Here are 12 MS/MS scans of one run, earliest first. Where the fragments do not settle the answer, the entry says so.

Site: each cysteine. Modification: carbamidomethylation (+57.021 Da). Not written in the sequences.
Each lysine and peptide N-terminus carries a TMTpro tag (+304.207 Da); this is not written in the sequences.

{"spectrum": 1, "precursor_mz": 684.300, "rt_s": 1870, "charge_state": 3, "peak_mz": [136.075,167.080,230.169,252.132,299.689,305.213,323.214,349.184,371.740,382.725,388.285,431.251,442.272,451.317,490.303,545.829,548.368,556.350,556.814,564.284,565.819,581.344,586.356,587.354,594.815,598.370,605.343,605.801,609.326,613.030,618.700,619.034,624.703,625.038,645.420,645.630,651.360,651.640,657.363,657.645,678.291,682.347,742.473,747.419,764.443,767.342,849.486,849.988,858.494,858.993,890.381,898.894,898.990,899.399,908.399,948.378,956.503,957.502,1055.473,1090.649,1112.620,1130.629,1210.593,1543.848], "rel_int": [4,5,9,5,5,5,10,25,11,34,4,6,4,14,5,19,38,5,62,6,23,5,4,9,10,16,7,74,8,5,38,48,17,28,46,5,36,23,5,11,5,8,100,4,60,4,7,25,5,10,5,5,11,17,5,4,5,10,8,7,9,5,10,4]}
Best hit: DSY[+79.9663]SSSRSDLYSSGR
Match probability: 20%
Alternatives: DS[+79.9663]YSSSRSDLYSSGR (15%); DSYS[+79.9663]SSRSDLYSSGR (10%); DSYSS[+79.9663]SRSDLYSSGR (10%); something else (45%)
Explained peaks for the first candidate: y6 = 682.347, y10^2+ = 564.284, precursor-H3PO4^3+ = 651.640, precursor-H2O^3+ = 678.291, imm(Y) = 136.075, intact tag = 305.213

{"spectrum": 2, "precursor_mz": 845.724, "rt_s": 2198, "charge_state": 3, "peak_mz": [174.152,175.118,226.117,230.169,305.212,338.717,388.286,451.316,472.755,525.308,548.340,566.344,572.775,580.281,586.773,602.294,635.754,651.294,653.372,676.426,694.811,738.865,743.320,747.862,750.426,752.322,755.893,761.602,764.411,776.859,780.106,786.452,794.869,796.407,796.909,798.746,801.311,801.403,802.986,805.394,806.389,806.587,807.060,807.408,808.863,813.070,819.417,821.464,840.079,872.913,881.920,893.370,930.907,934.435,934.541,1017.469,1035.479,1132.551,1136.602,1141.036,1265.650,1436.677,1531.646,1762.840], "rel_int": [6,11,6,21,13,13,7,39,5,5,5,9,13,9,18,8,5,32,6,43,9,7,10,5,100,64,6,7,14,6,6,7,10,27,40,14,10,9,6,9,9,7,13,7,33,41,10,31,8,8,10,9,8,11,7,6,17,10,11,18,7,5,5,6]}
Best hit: GS[+79.9663]ETGSETHESDLAPSDK
Match probability: 40%
Alternatives: GSET[+79.9663]GSETHESDLAPSDK (35%); GSETGS[+79.9663]ETHESDLAPSDK (20%)
Explained peaks for the first candidate: y1 = 451.316, y2 = 566.344, y3 = 653.372, y4 = 750.426, y5 = 821.464, y6 = 934.541, y8 = 1136.602, y9 = 1265.650, b9^2+ = 635.754, b12^2+ = 801.311, b14^2+ = 893.370, b6-H3PO4 = 805.394, b7-H3PO4 = 934.435, b8-H3PO4 = 1035.479, b9-H3PO4^2+ = 586.773, b10-H3PO4^2+ = 651.294, b11-H3PO4^2+ = 694.811, b12-H3PO4^2+ = 752.322, b13-H3PO4^2+ = 808.863, precursor-H3PO4^3+ = 813.070, intact tag = 305.212

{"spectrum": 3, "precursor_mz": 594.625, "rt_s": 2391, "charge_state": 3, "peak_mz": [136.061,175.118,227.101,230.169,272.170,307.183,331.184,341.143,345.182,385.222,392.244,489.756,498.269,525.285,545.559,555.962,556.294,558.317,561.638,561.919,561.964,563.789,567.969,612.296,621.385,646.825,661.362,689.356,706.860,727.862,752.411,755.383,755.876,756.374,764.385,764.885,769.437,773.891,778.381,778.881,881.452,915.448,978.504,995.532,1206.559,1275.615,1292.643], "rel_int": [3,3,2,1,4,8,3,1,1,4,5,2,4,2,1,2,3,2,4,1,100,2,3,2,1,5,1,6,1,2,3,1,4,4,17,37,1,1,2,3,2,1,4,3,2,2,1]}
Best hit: SPS[+79.9663]MPENLNRPR
Match probability: 98%
Explained peaks: y1 = 175.118, y2 = 272.170, y6 = 769.437, y6^2+ = 385.222, y8 = 995.532, y8^2+ = 498.269, y9^2+ = 563.789, b1 = 392.244, y4-NH3 = 525.285, y6-NH3 = 752.411, y7-NH3 = 881.452, y8-NH3 = 978.504, y8-NH3^2+ = 489.756, y11-H3PO4 = 1292.643, y11-H3PO4^2+ = 646.825, b3-H3PO4 = 558.317, b4-H3PO4 = 689.356, b6-H3PO4 = 915.448, b10-H3PO4^2+ = 706.860, b11-H3PO4^2+ = 755.383, precursor-H3PO4^3+ = 561.964, int. PE = 227.101, int. PEN = 341.143

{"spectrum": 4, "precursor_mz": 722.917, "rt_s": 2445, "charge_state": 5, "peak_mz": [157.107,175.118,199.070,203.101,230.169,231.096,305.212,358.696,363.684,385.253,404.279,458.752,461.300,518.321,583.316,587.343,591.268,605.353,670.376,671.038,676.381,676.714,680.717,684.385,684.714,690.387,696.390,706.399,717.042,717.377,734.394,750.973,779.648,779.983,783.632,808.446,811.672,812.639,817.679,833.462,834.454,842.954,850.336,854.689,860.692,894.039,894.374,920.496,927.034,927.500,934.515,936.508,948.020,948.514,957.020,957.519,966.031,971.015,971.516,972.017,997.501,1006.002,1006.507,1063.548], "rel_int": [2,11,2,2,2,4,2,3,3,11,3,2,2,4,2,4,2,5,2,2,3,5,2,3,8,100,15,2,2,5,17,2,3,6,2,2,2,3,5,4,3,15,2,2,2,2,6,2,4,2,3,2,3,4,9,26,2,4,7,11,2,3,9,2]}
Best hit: VGGSEVTELSGSGHDSSYYDDRS[+79.9663]DHERER
Match probability: 55%
Alternatives: VGGSEVTELSGS[+79.9663]GHDSSYYDDRSDHERER (10%); VGGSEVTELS[+79.9663]GSGHDSSYYDDRSDHERER (5%); VGGSEVTELSGSGHDS[+79.9663]SYYDDRSDHERER (5%); something else (25%)
Explained peaks for the first candidate: y1 = 175.118, y5^2+ = 363.684, b1 = 404.279, b2 = 461.300, b3 = 518.321, b4 = 605.353, b5 = 734.394, b6 = 833.462, b7 = 934.515, b8 = 1063.548, y1-H2O = 157.107, y9-H3PO4^2+ = 591.268, b4-H2O = 587.343, a5 = 706.399, intact tag = 305.212

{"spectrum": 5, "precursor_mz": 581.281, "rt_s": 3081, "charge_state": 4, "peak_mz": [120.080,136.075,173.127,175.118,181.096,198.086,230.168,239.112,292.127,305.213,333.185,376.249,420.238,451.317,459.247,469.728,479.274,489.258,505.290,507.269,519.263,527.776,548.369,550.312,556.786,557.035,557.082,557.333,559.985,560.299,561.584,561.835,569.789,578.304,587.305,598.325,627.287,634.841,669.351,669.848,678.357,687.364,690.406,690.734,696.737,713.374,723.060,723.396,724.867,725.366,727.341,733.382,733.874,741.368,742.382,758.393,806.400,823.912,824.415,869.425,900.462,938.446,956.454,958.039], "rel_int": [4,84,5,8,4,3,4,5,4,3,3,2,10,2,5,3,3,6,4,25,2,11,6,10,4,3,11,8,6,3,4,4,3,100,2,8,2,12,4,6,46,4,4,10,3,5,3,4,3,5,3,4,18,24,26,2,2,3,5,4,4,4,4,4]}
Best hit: DSAYQSITHYRPVS[+79.9663]ASR
Match probability: 90%
Alternatives: DSAYQSITHYRPVSAS[+79.9663]R (5%)
Explained peaks for the first candidate: y1 = 175.118, y3 = 333.185, y10^2+ = 627.287, y12^2+ = 727.341, b1 = 420.238, b2 = 507.269, b3 = 578.304, b4 = 741.368, b5 = 869.425, b6 = 956.454, y6-H3PO4 = 598.325, y8-H3PO4^2+ = 459.247, y9-H3PO4^2+ = 527.776, y11-H3PO4^2+ = 634.841, y12-H3PO4^2+ = 678.357, y13-H3PO4^2+ = 742.382, y14-H3PO4^2+ = 823.912, b2-H2O = 489.258, b3-H2O = 560.299, b6-H2O = 938.446, a2 = 479.274, a3 = 550.312, a4 = 713.374, precursor-H3PO4^4+ = 556.786, int. TH = 239.112, int. YQ = 292.127, imm(Y) = 136.075, intact tag = 305.213, precursor-H3PO4^4+ iso1 = 557.035, y14-H3PO4^2+ iso1 = 824.415

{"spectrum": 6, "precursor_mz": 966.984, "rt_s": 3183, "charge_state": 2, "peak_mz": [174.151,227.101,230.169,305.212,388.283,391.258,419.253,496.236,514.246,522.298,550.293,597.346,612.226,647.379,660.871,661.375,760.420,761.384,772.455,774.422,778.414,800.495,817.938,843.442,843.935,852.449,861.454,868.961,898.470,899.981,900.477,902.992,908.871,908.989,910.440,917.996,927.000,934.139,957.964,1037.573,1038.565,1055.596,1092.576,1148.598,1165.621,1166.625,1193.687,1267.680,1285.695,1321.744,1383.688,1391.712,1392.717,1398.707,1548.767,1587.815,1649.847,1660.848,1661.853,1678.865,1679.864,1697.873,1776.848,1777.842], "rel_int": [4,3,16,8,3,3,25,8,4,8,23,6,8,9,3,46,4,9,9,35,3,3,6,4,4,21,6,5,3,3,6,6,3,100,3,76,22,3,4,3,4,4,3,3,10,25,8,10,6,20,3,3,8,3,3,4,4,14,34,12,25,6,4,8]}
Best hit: NMPNKQPESS[+79.9663]L
Match probability: 90%
Alternatives: NMPNKQPES[+79.9663]SL (5%)
Explained peaks for the first candidate: y5 = 612.226, b1 = 419.253, b2 = 550.293, b4 = 761.384, b5 = 1193.687, b5^2+ = 597.346, b6 = 1321.744, b6^2+ = 661.375, b8^2+ = 774.422, b9^2+ = 817.938, y5-H3PO4 = 514.246, y9-H3PO4 = 1285.695, b10-H3PO4^2+ = 852.449, a1 = 391.258, a2 = 522.298, precursor-H3PO4^2+ = 917.996, int. PE = 227.101, int. PNKQ = 772.455, intact tag = 305.212

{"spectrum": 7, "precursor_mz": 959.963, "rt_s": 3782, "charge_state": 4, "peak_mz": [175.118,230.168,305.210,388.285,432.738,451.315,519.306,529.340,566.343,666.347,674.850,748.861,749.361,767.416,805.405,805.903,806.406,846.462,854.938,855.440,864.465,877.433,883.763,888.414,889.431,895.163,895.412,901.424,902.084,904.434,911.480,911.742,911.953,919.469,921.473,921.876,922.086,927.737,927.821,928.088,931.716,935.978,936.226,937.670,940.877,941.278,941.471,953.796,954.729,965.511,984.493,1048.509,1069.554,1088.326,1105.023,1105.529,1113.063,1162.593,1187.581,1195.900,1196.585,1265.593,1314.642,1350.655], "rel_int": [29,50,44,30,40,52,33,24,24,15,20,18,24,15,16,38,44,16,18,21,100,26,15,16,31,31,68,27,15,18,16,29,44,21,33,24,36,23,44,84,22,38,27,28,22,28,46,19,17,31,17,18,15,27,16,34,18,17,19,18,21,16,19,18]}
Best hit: VDLHTSGEHSELVQEENLS[+79.9663]PGTQTPSNDK
Match probability: 85%
Alternatives: something else (15%)
Explained peaks: y1 = 451.315, y2 = 566.343, y4 = 767.416, y5 = 864.465, y5^2+ = 432.738, y6 = 965.511, y10^2+ = 674.850, b2 = 519.306, b11^2+ = 748.861, b12^2+ = 805.405, b13^2+ = 854.938, b17^2+ = 1105.023, y5-H2O = 846.462, intact tag = 305.210, b11^2+ iso1 = 749.361, b13^2+ iso1 = 855.440, b17^2+ iso1 = 1105.529

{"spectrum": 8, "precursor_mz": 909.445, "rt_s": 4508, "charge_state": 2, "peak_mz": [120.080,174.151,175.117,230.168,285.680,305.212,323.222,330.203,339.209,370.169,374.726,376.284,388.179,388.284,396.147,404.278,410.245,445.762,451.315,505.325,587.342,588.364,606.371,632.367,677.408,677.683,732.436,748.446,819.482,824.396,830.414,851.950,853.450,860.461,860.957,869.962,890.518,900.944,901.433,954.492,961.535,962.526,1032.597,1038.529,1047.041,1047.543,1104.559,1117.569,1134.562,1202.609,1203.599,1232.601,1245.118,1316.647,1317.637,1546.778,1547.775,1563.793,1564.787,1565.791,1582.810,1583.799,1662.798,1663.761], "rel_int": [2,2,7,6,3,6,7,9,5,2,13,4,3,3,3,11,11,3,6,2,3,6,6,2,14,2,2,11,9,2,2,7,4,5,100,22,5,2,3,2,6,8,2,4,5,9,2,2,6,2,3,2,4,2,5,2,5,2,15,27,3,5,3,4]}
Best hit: VNS[+79.9663]GDTEVGSSLLR
Match probability: 90%
Explained peaks: y1 = 175.117, y6 = 632.367, y9 = 961.535, b1 = 404.278, y12-H3PO4 = 1202.609, y13-H3PO4 = 1316.647, b3-H3PO4 = 587.342, b10-H3PO4 = 1232.601, a1 = 376.284, precursor-H3PO4^2+ = 860.461, precursor-NH3^2+ = 900.944, intact tag = 305.212

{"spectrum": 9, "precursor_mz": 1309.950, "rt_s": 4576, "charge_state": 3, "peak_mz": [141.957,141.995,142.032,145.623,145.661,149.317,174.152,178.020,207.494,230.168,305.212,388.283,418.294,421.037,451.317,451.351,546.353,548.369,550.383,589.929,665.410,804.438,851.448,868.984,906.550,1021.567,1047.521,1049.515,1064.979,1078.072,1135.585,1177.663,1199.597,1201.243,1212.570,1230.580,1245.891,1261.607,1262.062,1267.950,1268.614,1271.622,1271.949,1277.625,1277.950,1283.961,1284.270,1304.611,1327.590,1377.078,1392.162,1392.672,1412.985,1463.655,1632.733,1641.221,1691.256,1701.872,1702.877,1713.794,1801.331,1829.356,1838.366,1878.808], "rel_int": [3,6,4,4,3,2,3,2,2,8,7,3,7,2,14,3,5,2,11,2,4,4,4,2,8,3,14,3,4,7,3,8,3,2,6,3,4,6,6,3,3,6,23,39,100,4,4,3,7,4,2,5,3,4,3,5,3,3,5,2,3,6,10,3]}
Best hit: LQEEQDGGS[+79.9663]SDEDRAGPAPPGASDGVDIQDVK
Match probability: 60%
Alternatives: LQEEQDGGSS[+79.9663]DEDRAGPAPPGASDGVDIQDVK (25%)
Explained peaks for the first candidate: y1 = 451.317, y2 = 550.383, y3 = 665.410, y5 = 906.550, y6 = 1021.567, y8 = 1177.663, y14 = 1701.872, y14^2+ = 851.448, y21^2+ = 1199.597, b1 = 418.294, b2 = 546.353, b4 = 804.438, b6 = 1047.521, y26-H3PO4^2+ = 1392.162, b9-H3PO4 = 1230.580, b18-H3PO4^2+ = 1064.979, intact tag = 305.212, y26-H3PO4^2+ iso1 = 1392.672, y14 iso1 = 1702.877

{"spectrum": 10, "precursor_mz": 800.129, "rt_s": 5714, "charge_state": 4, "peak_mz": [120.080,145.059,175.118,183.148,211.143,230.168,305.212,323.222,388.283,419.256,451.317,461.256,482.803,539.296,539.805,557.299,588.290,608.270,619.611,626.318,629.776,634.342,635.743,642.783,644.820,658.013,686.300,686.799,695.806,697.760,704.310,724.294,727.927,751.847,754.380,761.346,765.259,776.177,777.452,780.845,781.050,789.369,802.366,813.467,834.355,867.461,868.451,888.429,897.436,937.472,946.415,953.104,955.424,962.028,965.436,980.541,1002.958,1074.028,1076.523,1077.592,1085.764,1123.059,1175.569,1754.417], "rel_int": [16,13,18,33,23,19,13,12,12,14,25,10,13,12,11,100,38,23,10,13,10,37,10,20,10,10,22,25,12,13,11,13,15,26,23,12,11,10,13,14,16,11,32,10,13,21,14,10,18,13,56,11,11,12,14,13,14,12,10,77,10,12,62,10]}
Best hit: NSQPHS[+79.9663]PTSSLTSGGSLPLLQS[+79.9663]PPSTR
Match probability: 90%
Explained peaks: y1 = 175.118, y5 = 557.299, y6 = 724.294, y8 = 965.436, y10 = 1175.569, y10^2+ = 588.290, b1 = 419.256, b3 = 634.342, b5 = 868.451, b10^2+ = 704.310, b16^2+ = 955.424, y6-H3PO4 = 626.318, y7-H3PO4 = 754.380, y8-H3PO4 = 867.461, y9-H3PO4 = 980.541, y10-H3PO4 = 1077.592, b6-H3PO4 = 937.472, b8-H2O^2+ = 608.270, b11-H2O^2+ = 751.847, b12-H2O^2+ = 802.366, b16-H2O^2+ = 946.415, b17-H2O^2+ = 1002.958, int. SG = 145.059, int. LP-CO = 183.148, int. LP = 211.143, intact tag = 305.212

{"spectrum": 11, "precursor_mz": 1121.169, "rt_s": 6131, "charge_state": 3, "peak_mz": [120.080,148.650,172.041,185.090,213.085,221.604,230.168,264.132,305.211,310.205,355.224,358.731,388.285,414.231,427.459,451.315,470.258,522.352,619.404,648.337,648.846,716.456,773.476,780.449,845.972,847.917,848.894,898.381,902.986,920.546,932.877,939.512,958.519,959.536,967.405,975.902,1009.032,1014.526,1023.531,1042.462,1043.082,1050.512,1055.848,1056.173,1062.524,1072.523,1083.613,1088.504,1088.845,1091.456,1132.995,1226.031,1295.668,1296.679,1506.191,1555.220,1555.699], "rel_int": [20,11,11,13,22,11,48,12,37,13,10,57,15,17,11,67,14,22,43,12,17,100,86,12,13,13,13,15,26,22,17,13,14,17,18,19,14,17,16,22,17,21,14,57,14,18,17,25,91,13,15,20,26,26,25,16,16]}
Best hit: FRFNSESESGSEAS[+79.9663]S[+79.9663]PDYFGPPAK
Match probability: 20%
Alternatives: FRFNSES[+79.9663]ESGSEASS[+79.9663]PDYFGPPAK (10%); FRFNSESES[+79.9663]GSEASS[+79.9663]PDYFGPPAK (10%); FRFNSESESGS[+79.9663]EASS[+79.9663]PDYFGPPAK (10%); something else (50%)
Explained peaks for the first candidate: y1 = 451.315, y2 = 522.352, y3 = 619.404, y3^2+ = 310.205, y4 = 716.456, y4^2+ = 358.731, y5 = 773.476, y6 = 920.546, y7 = 1083.613, precursor-H3PO4^3+ = 1088.504, imm(F) = 120.080, intact tag = 305.211, precursor-H3PO4^3+ iso1 = 1088.845

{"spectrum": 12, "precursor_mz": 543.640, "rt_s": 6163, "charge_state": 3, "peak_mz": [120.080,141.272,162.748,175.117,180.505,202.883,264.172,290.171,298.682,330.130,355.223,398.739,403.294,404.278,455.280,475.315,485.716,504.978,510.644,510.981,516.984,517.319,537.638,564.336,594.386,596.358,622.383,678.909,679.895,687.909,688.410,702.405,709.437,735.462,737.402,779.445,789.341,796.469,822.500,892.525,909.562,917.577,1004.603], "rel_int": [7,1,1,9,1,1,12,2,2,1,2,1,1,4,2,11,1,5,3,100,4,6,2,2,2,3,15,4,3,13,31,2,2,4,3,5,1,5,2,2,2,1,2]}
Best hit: VAFISLS[+79.9663]PVRR
Match probability: 99%
Explained peaks: y1 = 175.117, y4^2+ = 264.172, b1 = 404.278, b2 = 475.315, b3 = 622.383, b4 = 735.462, b5 = 822.500, y5-H3PO4 = 596.358, y5-H3PO4^2+ = 298.682, y6-H3PO4 = 709.437, y6-H3PO4^2+ = 355.223, y7-H3PO4 = 796.469, y7-H3PO4^2+ = 398.739, y8-H3PO4 = 909.562, y8-H3PO4^2+ = 455.280, y10-H3PO4^2+ = 564.336, b6-H2O = 917.577, b7-H3PO4 = 1004.603, b10-H3PO4^2+ = 678.909, a3 = 594.386, precursor-H3PO4^3+ = 510.981, precursor-H2O^3+ = 537.638, imm(F) = 120.080

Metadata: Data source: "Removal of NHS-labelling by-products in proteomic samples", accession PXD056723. The study's record names Homo sapiens and Bos taurus. Conditions of this sample: strain: Expi293; material: cell line tryptic peptides; treatment: pooled quench conditions; extract: phosphopeptide enriched (Zr IMAC); pooled channels: Tris, hydroxylamine, methylamine quench. Digestion enzyme: trypsin. Spectra were recorded on Orbitrap Ascend using HCD fragmentation.